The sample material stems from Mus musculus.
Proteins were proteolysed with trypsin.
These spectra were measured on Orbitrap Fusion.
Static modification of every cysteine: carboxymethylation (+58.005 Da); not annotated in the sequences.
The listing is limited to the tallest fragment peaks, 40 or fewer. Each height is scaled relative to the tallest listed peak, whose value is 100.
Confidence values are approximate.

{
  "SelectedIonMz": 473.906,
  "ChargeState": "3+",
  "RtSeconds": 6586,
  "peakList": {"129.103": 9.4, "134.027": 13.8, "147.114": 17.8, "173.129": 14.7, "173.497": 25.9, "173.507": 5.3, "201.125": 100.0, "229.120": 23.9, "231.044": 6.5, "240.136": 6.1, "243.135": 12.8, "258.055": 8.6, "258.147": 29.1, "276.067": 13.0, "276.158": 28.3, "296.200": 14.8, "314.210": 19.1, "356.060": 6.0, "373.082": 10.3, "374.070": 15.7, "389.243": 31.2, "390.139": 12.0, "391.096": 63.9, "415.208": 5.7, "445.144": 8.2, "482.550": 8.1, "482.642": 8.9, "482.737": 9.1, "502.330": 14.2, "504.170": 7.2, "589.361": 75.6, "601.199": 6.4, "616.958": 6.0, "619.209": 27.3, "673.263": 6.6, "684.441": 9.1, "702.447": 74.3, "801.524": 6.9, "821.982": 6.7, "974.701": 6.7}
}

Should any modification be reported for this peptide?
No, there is none to report.

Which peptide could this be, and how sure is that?
DICNDVLSLLEK (0.99)

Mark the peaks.
147.114 is y1 +K | 276.158 is y2 +E | 389.243 is y3 +L | 502.330 is y4 +L | 589.361 is y5 +S | 702.447 is y6 +L | 801.524 is y7 +V | 229.120 is b2 +DI | 390.139 is b3 +C | 619.209 is b5 +ND | 129.103 is y1-H2O | 258.147 is y2-H2O | 684.441 is y6-H2O | 601.199 is b5-H2O | 201.125 is a2 | 243.135 is int(LE) | 276.067 is int(CN) | 296.200 is int(LSL-H2O) | 314.210 is int(LSL) | 391.096 is int(CND)